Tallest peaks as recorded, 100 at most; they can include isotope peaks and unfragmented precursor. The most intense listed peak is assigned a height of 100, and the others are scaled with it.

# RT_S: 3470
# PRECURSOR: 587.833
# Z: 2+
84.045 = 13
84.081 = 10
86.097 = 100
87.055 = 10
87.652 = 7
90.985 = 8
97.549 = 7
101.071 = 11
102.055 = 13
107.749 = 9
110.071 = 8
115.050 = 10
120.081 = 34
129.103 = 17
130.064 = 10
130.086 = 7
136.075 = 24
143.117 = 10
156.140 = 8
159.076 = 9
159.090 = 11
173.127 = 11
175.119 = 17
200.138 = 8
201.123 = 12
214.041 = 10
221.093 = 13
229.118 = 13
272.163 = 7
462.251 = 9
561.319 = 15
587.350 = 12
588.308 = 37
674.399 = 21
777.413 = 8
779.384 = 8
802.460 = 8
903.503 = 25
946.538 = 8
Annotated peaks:
y1 +R: 175.119
y4 +VGM: 462.251
y5 +V: 561.319
y6 +L: 674.399
y7 +Q: 802.460
y8 +T: 903.503
b2 +TG: 159.076
b3 +I: 272.163
imm. Q-NH3: 84.045
imm. L/I: 86.097
imm. Q: 101.071
Interpretation: TGITQLVVGMR
How sure: 99%
Modifications: none | Formula: C50H91N15O15S | Calculated monoisotopic mass: 1173.6540 Da | Bond coverage: 7 of 10 | Protein: Carrier domain-containing protein (ASPBRDRAFT_145702, A0A1L9UYG6) | Residues: 2214-2224 | Taxon: Aspergillus brasiliensis | Neutral mass: 1173.651 Da | Order not fixed by the main ion series: T1-G2, V8-M10

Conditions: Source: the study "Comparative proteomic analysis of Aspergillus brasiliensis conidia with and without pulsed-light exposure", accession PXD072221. Species sampled: Aspergillus brasiliensis CBS 101740. Recorded for this sample: strain: CBS 101740; material: conidia; treatment: untreated control; dose: 0 J/cm2. The protease used was trypsin. Recorded on Q Exactive HF.